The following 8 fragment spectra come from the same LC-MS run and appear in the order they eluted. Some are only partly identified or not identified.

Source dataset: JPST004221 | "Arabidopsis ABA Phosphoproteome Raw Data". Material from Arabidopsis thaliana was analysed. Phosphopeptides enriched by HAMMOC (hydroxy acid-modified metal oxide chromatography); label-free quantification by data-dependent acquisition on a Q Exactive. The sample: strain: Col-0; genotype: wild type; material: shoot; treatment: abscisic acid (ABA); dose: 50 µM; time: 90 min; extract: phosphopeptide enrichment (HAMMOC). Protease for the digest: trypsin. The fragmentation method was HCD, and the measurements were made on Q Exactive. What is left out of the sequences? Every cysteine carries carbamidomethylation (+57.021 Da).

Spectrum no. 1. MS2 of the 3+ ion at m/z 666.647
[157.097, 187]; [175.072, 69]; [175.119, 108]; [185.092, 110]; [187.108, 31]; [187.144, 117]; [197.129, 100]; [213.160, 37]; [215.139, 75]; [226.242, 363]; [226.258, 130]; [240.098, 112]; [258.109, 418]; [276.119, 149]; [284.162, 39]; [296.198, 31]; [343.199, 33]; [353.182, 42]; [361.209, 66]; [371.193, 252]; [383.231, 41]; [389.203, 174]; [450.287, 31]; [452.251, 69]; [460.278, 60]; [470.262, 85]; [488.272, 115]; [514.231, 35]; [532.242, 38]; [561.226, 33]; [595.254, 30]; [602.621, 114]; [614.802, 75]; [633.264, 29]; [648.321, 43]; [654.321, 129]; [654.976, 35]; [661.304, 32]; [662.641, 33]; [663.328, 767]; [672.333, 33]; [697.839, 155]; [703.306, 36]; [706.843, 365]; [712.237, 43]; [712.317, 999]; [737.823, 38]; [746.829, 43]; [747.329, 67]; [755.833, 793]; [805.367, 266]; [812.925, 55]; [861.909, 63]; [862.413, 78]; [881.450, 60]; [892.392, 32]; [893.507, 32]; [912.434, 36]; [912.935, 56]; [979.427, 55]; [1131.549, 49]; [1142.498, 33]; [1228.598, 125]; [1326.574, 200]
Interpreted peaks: [(157.097, "internal SP-CO"), (175.072, "b2"), (175.119, "y1"), (185.092, "internal SP"), (187.108, "internal VS"), (187.144, "internal TL-CO"), (197.129, "internal TL-H2O"), (213.160, "internal LV"), (215.139, "internal TL"), (258.109, "b3-H2O"), (276.119, "b3"), (284.162, "internal VSP"), (361.209, "a4"), (371.193, "b4-H2O"), (389.203, "b4"), (450.287, "y3"), (460.278, "a5"), (470.262, "b5-H2O"), (488.272, "b5"), (532.242, "internal PPSYS"), (614.802, "y11-H3PO4^2"), (663.328, "y12-H3PO4^2"), (703.306, "y12-H2O^2"), (706.843, "y13-H3PO4^2"), (712.317, "y12^2"), (746.829, "y13-H2O^2"), (747.329, "y13-H2O^2 M+1"), (755.833, "y13^2"), (805.367, "y14^2"), (812.925, "y15-H3PO4^2"), (861.909, "y15^2"), (862.413, "y15^2 M+1"), (881.450, "y8-H3PO4"), (892.392, "y7"), (912.434, "y16^2"), (912.935, "y16^2 M+1"), (979.427, "y8"), (1131.549, "y10-H3PO4"), (1142.498, "y9"), (1228.598, "y11-H3PO4"), (1326.574, "y11")]
Peptide call: SSTLVSPPSYSTSSS[Phospho]FKR (long shot) / SSTLVSPPSYSTSS[Phospho]SFKR (long shot) / SSTLVSPPSYSTS[Phospho]SSFKR (long shot) / SSTLVSPPSYST[Phospho]SSSFKR (long shot)

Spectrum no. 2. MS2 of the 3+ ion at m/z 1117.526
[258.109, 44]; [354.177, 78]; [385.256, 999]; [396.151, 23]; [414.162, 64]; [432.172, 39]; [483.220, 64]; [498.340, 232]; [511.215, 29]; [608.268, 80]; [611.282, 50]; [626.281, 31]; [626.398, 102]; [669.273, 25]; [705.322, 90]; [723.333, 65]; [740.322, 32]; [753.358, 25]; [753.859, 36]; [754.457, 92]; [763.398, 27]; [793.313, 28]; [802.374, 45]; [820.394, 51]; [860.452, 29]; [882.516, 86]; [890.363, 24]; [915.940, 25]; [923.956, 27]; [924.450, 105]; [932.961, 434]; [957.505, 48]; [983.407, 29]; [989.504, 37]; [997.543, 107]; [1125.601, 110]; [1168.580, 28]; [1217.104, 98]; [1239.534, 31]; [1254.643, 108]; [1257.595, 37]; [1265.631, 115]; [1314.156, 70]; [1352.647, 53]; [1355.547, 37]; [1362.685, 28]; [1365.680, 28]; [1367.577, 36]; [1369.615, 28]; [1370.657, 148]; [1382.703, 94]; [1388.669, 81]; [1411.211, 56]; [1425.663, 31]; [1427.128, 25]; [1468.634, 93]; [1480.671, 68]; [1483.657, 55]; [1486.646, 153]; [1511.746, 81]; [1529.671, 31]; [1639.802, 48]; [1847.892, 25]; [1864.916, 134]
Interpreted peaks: [(258.109, "b3-H2O"), (354.177, "internal PQQ"), (385.256, "y3"), (432.172, "b5-H3PO4"), (483.220, "internal PQQE"), (498.340, "y4"), (611.282, "internal PQQEQ"), (626.281, "b7-H3PO4"), (626.398, "y5"), (723.333, "b8-H3PO4"), (740.322, "internal PQQEQE"), (754.457, "y6"), (882.516, "y7"), (923.956, "y15-H2O^2"), (924.450, "y15-NH3^2"), (932.961, "y15^2"), (989.504, "y16^2"), (997.543, "y8"), (1125.601, "y9"), (1168.580, "y20^2"), (1217.104, "y21^2"), (1254.643, "y10"), (1265.631, "y22^2"), (1314.156, "y23^2"), (1355.547, "b14-H2O"), (1362.685, "y24^2"), (1365.680, "y11-NH3"), (1382.703, "y11"), (1388.669, "b15-H3PO4"), (1411.211, "y25^2"), (1468.634, "b15-H2O"), (1486.646, "b15"), (1511.746, "y12"), (1639.802, "y13"), (1847.892, "y15-NH3"), (1864.916, "y15")]
Peptide call: STSSS[Phospho]PPPPPPSSSLPQQEQEQDQQQLPLR (toss-up) / S[Phospho]TSSSPPPPPPSSSLPQQEQEQDQQQLPLR (long shot) / STS[Phospho]SSPPPPPPSSSLPQQEQEQDQQQLPLR (long shot) / STSS[Phospho]SPPPPPPSSSLPQQEQEQDQQQLPLR (long shot)

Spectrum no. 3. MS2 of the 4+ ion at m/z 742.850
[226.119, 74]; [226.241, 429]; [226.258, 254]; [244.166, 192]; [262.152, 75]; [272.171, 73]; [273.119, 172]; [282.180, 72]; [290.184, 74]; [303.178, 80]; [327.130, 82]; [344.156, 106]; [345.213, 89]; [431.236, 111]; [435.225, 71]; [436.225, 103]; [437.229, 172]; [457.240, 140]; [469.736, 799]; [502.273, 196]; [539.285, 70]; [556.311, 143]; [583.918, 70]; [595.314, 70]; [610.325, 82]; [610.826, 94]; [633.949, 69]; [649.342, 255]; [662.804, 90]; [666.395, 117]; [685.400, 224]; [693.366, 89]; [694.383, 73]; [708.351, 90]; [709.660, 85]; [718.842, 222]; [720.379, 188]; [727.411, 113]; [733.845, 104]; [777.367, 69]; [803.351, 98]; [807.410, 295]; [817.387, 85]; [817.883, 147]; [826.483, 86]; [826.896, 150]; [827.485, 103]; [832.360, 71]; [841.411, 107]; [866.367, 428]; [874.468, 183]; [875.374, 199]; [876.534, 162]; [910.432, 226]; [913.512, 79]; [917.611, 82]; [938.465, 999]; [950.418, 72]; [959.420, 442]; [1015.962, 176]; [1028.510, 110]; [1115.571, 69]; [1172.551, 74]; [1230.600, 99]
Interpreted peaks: [(282.180, "internal PAL"), (345.213, "y3"), (469.736, "y8^2"), (583.918, "b17^3"), (610.325, "y11^2"), (610.826, "y11^2 M+1"), (718.842, "b14-H3PO4^2"), (803.351, "b15^2"), (841.411, "y7"), (866.367, "b17-H2O^2"), (874.468, "y8-CH4SO"), (875.374, "b17^2"), (910.432, "b19-H3PO4^2"), (938.465, "y8"), (950.418, "b19-H2O^2"), (959.420, "b19^2"), (1015.962, "b20^2")]
Peptide call: HS[Phospho]IAGSSVRDDESLAGSPALPSYM[Oxidation]VPTK (likely) / HSIAGS[Phospho]SVRDDESLAGSPALPSYM[Oxidation]VPTK (long shot) / HSIAGSSVRDDES[Phospho]LAGSPALPSYM[Oxidation]VPTK (long shot) / HSIAGSS[Phospho]VRDDESLAGSPALPSYM[Oxidation]VPTK (long shot)

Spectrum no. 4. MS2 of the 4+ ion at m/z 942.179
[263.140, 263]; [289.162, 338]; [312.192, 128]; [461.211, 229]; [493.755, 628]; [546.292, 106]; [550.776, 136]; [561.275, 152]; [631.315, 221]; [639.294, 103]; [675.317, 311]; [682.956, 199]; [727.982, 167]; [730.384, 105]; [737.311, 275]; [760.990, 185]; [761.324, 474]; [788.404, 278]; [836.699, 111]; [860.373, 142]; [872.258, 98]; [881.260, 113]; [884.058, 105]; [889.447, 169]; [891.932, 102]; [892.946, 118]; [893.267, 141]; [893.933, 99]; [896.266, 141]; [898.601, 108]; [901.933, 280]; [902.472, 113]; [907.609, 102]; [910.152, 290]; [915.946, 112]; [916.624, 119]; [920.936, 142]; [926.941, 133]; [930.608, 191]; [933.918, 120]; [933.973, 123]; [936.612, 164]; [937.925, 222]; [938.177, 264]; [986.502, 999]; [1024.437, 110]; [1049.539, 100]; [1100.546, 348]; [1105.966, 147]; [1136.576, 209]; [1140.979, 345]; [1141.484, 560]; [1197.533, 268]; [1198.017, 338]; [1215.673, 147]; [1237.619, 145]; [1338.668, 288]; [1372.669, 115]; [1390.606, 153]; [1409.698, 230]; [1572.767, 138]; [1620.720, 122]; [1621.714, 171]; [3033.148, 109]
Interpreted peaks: [(289.162, "y2"), (312.192, "internal PTI"), (493.755, "y9^2"), (550.776, "y10^2"), (561.275, "y5"), (675.317, "y6"), (682.956, "b16^3"), (737.311, "b17^3"), (760.990, "b18^3"), (761.324, "b18^3 M+1"), (788.404, "y7"), (836.699, "b21^3"), (889.447, "y8"), (937.925, "p-NH3^4"), (938.177, "p-NH3^4 M+1"), (986.502, "y9"), (1100.546, "y10"), (1140.979, "b18^2"), (1141.484, "b18^2 M+1"), (1197.533, "b19^2"), (1372.669, "y14"), (1390.606, "b24^2")]
Peptide call: HGYFHVVNNDYTHWEM[Oxidation]YAIGGSANPTINSQGNR (very likely)

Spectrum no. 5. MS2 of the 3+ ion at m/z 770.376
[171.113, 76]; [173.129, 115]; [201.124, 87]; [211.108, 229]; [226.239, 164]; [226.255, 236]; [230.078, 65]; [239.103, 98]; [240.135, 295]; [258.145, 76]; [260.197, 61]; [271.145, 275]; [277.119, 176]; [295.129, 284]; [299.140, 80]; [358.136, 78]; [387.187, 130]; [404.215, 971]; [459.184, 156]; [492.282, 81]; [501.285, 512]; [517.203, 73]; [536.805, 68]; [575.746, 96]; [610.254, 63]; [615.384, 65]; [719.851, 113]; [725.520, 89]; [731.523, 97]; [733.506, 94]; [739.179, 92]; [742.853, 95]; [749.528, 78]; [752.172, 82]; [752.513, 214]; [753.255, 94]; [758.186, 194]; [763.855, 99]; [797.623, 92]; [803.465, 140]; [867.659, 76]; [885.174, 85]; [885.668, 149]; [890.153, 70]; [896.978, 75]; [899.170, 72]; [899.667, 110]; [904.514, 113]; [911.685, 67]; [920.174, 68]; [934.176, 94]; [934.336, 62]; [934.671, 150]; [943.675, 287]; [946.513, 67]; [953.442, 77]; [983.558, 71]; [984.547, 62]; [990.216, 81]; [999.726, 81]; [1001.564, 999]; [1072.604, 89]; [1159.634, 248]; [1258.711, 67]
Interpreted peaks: [(230.078, "b2"), (240.135, "internal VSA-H2O"), (258.145, "internal VSA"), (260.197, "y2"), (358.136, "b3"), (387.187, "internal PTST"), (459.184, "b4"), (492.282, "y9-H2O^2"), (501.285, "y9^2"), (536.805, "y10^2"), (615.384, "y5"), (803.465, "y7"), (904.514, "y8"), (934.336, "b8-H2O"), (953.442, "b9-H3PO4"), (983.558, "y9-H2O"), (984.547, "y9-NH3"), (1001.564, "y9"), (1072.604, "y10"), (1159.634, "y11"), (1258.711, "y12")]
Peptide call: DNQTPT[Phospho]QSVVSAPTSTLQNLK (toss-up) / DNQTPTQS[Phospho]VVSAPTSTLQNLK (toss-up) / DNQT[Phospho]PTQSVVSAPTSTLQNLK (long shot)

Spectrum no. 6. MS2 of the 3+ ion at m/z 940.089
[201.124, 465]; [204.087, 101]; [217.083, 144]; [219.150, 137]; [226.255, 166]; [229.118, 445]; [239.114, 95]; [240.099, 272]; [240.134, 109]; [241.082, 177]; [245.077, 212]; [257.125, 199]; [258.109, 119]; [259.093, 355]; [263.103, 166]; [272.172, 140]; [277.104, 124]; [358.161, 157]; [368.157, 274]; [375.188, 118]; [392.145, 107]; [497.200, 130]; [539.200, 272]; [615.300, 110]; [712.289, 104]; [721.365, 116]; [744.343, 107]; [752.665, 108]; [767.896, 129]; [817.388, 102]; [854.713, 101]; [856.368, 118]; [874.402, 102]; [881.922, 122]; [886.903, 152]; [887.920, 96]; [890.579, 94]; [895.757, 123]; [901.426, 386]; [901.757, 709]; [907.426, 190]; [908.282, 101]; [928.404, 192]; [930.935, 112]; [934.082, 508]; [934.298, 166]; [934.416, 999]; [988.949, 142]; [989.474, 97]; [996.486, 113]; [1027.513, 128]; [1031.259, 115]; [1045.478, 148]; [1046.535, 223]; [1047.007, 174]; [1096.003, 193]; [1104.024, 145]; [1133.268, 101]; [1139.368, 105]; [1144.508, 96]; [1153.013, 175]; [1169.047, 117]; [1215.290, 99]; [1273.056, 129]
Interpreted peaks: [(239.114, "b2-H2O"), (240.099, "b2-NH3"), (257.125, "b2"), (272.172, "y2"), (368.157, "b3-NH3"), (375.188, "internal SSIS"), (497.200, "b4-NH3"), (712.289, "b6-NH3"), (767.896, "y14-H3PO4^2"), (854.713, "y22^3"), (874.402, "y15^2"), (907.426, "p-H3PO4^3"), (930.935, "y16^2"), (934.082, "p-H2O^3"), (934.416, "p-NH3^3"), (996.486, "y18-H3PO4^2"), (1045.478, "y18^2"), (1047.007, "y19-H3PO4^2"), (1096.003, "y19^2"), (1104.024, "y20-H3PO4^2"), (1144.508, "y20-NH3^2"), (1153.013, "y20^2"), (1273.056, "y22-NH3^2")]
Peptide call: QQQENTNDLDSFFSSISRPNS[Phospho]APR (long shot) / QQQENTNDLDSFFSSIS[Phospho]RPNSAPR (long shot) / QQQENTNDLDSFFS[Phospho]SISRPNSAPR (long shot) / QQQENTNDLDSFFSS[Phospho]ISRPNSAPR (long shot)

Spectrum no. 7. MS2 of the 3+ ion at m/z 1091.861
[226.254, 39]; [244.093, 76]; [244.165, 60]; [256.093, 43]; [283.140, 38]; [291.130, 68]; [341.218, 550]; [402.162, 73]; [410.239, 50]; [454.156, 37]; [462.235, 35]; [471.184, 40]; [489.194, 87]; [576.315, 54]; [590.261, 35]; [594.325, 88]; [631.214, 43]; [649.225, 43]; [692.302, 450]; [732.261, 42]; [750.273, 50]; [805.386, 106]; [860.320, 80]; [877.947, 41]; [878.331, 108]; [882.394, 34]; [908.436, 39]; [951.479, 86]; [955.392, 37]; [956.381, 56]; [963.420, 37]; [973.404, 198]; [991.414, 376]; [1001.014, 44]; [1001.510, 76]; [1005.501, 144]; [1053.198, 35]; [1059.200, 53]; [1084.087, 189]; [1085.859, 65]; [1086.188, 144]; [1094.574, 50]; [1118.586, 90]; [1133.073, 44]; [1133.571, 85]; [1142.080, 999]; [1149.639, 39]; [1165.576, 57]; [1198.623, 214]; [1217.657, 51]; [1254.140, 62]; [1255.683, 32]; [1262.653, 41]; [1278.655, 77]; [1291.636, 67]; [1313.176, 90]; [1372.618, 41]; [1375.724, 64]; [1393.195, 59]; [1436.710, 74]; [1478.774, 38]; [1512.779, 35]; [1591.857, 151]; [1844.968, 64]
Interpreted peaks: [(244.093, "internal DQ"), (244.165, "y2"), (256.093, "b3-H2O"), (283.140, "internal PGQ"), (341.218, "y3"), (402.162, "b4"), (410.239, "y4-H3PO4"), (471.184, "b5-H2O"), (489.194, "b5"), (594.325, "y6-H3PO4"), (631.214, "b6-H2O"), (649.225, "b6"), (692.302, "y6"), (732.261, "b7-H2O"), (750.273, "b7"), (805.386, "y7"), (860.320, "b8-H2O"), (877.947, "y16^2"), (878.331, "b8"), (951.479, "y17^2"), (963.420, "a9"), (973.404, "b9-H2O"), (991.414, "b9"), (1001.014, "y18^2"), (1001.510, "y18^2 M+1"), (1005.501, "y9"), (1059.200, "p-H3PO4^3"), (1085.859, "p-H2O^3"), (1086.188, "p-NH3^3"), (1118.586, "y10"), (1133.073, "y21-H2O^2"), (1133.571, "y21-NH3^2"), (1142.080, "y21^2"), (1149.639, "y22-H3PO4^2"), (1198.623, "y22^2"), (1217.657, "y11"), (1254.140, "y23-NH3^2"), (1262.653, "y23^2"), (1291.636, "b24^2"), (1313.176, "y24^2"), (1372.618, "b13"), (1375.724, "y13"), (1393.195, "y25^2"), (1436.710, "y26^2"), (1512.779, "y14")]
Peptide call: GTDQSCTQLPGQVFNQHSAVISLLPSS[Phospho]PPK (very likely)

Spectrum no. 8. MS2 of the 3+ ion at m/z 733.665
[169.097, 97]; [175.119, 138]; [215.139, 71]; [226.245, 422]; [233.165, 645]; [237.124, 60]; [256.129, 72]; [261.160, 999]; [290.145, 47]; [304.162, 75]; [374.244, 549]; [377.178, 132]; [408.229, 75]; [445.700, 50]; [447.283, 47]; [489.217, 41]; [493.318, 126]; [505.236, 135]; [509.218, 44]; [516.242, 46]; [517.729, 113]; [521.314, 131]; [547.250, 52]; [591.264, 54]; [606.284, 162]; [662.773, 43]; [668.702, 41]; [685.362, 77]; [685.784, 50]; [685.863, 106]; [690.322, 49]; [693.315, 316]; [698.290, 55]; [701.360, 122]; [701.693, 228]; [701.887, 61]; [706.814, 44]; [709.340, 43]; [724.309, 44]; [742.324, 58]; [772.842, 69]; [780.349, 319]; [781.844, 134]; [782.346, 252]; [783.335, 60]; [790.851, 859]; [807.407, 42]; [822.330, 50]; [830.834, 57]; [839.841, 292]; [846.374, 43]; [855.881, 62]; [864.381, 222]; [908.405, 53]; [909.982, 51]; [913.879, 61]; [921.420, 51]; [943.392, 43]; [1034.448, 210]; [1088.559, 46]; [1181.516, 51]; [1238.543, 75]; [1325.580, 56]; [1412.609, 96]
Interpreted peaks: [(169.097, "internal PA"), (175.119, "y1"), (233.165, "a2"), (256.129, "internal PAS"), (261.160, "b2"), (290.145, "y2"), (374.244, "b3"), (377.178, "y3"), (408.229, "internal FLF"), (445.700, "y8-H2O^2"), (489.217, "y9-H3PO4^2"), (493.318, "a4"), (505.236, "y4"), (517.729, "y10-H3PO4^2"), (521.314, "b4"), (547.250, "internal PASSGF"), (591.264, "y11-H3PO4^2"), (606.284, "y5"), (693.315, "y6"), (742.324, "y15-H3PO4^2"), (780.349, "y7"), (790.851, "y16-H3PO4^2"), (830.834, "y16-H2O^2"), (839.841, "y16^2"), (864.381, "y17-H3PO4^2"), (908.405, "y8"), (1034.448, "y10-H3PO4"), (1181.516, "y11-H3PO4"), (1238.543, "y12-H3PO4"), (1325.580, "y13-H3PO4"), (1412.609, "y14-H3PO4")]
Peptide call: LFLFPASSGFGS[Phospho]QSSTQSDR (near certain)